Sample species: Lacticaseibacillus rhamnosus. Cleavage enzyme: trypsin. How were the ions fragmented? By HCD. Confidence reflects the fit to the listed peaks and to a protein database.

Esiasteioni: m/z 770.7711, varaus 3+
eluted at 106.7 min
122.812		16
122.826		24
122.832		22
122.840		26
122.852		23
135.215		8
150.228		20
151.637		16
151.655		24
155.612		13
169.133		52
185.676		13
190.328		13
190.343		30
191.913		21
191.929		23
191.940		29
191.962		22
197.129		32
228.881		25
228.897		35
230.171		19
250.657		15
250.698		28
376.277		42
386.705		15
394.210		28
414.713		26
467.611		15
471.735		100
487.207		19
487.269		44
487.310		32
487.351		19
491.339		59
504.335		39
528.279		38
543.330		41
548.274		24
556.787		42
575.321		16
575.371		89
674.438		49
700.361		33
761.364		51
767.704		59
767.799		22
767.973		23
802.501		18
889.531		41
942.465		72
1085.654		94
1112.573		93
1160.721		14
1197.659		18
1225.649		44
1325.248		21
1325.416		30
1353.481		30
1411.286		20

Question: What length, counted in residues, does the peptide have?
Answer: 18 amino acid residues.

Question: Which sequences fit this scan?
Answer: (+229.16)-HAFDAGNIGIPVSQVAQK(+229.16)
How sure: secure

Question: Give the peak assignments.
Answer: [(376.277, "y1"), (504.335, "y2"), (575.371, "y3"), (674.438, "y4"), (802.501, "y5"), (889.531, "y6"), (1085.654, "y8"), (543.330, "y8(2+)"), (700.361, "b4"), (414.713, "b6(2+)"), (942.465, "b7"), (471.735, "b7(2+)"), (528.279, "b8(2+)"), (1112.573, "b9"), (556.787, "b9(2+)"), (1225.649, "b10"), (487.310, "y2-NH3"), (548.274, "b9-NH3(2+)"), (1197.659, "a10"), (169.133, "int(PV-CO)"), (197.129, "int(PV)"), (230.171, "intact tag")]